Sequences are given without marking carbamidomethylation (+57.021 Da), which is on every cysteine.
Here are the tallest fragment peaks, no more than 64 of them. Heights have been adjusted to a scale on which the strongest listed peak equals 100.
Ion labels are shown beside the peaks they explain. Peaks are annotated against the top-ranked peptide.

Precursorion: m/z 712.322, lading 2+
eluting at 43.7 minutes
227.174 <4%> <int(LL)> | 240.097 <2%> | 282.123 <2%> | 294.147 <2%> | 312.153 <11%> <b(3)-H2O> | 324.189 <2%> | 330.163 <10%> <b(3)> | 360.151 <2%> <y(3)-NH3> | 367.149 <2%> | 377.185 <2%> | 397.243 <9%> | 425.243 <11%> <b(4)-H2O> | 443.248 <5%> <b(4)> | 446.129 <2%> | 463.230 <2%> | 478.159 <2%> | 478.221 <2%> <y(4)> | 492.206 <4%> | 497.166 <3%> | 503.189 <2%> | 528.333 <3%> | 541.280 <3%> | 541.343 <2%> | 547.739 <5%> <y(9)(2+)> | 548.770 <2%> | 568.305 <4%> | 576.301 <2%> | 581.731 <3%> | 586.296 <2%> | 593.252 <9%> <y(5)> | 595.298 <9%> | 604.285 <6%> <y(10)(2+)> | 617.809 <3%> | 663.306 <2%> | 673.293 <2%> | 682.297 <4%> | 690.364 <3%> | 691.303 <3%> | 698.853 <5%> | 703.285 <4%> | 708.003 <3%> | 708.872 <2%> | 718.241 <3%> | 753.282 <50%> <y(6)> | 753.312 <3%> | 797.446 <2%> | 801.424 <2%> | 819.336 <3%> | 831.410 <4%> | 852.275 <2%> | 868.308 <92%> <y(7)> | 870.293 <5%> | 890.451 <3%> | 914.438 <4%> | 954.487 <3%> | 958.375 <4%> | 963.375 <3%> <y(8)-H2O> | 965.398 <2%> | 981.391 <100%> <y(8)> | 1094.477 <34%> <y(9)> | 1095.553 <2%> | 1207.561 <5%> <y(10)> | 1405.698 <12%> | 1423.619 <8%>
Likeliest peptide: ESLLLDCDTSDR
Assignment confidence: very strong, 99%
Alternative assignments: none in contention
Intensity explained: 69%; Bond coverage: 7 of 11; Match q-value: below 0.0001; Precursor neutral mass: 1422.629 Da; Residues whose order the peaks leave open: E1-S2, T9-R12

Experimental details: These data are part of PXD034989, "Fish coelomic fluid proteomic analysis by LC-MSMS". Digestion enzyme: trypsin. Spectra from timsTOF Pro.